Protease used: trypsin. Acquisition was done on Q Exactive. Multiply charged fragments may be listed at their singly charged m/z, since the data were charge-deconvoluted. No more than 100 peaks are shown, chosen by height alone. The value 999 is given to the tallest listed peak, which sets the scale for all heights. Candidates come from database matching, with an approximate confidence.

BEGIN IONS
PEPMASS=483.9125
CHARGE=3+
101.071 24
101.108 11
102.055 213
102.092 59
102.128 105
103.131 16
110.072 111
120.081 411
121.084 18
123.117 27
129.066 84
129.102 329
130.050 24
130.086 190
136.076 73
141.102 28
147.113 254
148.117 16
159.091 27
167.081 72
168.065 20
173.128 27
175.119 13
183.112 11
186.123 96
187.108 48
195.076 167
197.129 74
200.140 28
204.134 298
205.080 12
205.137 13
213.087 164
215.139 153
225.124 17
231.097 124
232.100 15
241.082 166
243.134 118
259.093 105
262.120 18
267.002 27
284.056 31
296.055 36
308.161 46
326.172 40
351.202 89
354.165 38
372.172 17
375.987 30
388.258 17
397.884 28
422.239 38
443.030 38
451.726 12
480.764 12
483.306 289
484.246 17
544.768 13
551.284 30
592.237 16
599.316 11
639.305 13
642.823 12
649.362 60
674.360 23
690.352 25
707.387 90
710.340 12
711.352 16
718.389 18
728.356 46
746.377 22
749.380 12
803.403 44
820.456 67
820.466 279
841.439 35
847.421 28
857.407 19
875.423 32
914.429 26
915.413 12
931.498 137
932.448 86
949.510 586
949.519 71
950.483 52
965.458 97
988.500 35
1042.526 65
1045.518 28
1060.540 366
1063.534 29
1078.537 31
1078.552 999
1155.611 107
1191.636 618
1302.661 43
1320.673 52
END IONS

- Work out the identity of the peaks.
  y1: 147.113
y2: 204.134
y3: 351.202
y4: 422.239
y5: 551.284
y6: 707.387
y7: 820.466
y8: 949.510
y9: 1078.552
y10: 1191.636
y10+++: 397.884
y11: 1320.673
b2: 259.093
b3: 372.172
y1-H2O: 129.102
y1-NH3: 130.086
y2-H2O: 186.123
y2-NH3: 187.108
y6-NH3: 690.352
y8-H2O: 931.498
y9-H2O: 1060.540
y11-H2O: 1302.661
b2-H2O: 241.082
b3-H2O: 354.165
a1: 102.055
a2: 231.097
internal EL-CO: 215.139
internal EL-H2O: 225.124
internal EL: 243.134
immonium K: 101.108
immonium F: 120.081
immonium F iso1: 121.084
y1 iso1: 148.117
y2 iso1: 205.137
a2 iso1: 232.100

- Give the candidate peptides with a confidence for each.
  EELEELREAFGK
P(correct): 99%